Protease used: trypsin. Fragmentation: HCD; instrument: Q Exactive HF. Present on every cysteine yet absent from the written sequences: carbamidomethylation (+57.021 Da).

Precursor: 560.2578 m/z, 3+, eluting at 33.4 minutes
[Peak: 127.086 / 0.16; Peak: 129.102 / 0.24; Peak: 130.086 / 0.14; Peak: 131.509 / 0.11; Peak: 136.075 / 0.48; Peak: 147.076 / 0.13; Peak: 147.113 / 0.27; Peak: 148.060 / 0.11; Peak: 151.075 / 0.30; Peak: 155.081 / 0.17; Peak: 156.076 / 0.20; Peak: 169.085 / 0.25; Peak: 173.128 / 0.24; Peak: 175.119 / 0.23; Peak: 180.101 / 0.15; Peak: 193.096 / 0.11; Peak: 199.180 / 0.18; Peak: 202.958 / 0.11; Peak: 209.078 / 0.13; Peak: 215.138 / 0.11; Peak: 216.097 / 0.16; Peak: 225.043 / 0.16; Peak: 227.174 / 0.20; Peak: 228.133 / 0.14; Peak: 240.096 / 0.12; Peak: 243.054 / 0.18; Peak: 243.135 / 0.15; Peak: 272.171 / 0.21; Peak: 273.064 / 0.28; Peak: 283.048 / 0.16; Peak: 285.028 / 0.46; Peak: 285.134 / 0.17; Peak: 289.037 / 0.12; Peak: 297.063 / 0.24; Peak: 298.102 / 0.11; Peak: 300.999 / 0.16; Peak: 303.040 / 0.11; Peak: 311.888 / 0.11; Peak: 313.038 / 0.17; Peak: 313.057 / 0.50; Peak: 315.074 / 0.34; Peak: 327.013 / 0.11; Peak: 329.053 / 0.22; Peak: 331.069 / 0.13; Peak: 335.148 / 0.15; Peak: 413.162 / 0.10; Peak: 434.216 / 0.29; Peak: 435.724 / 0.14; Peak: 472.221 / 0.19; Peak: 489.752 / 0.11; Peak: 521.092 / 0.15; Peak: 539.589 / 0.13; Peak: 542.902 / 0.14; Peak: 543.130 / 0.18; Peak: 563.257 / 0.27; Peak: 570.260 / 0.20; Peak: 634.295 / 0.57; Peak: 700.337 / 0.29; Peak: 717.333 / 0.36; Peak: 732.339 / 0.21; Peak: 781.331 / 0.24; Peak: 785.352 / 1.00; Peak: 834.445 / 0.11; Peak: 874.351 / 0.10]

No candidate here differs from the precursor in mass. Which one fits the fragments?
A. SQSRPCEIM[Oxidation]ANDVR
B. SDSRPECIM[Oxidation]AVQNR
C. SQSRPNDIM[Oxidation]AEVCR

Answer: C

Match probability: 99%
Peak assignments: {"175.119": "y1", "335.148": "y2", "434.216": "y3", "563.257": "y4", "634.295": "y5", "781.331": "y6", "732.339": "y12++", "216.097": "b2", "785.352": "b7", "717.333": "y6-CH4SO", "700.337": "y12-CH4SO++"}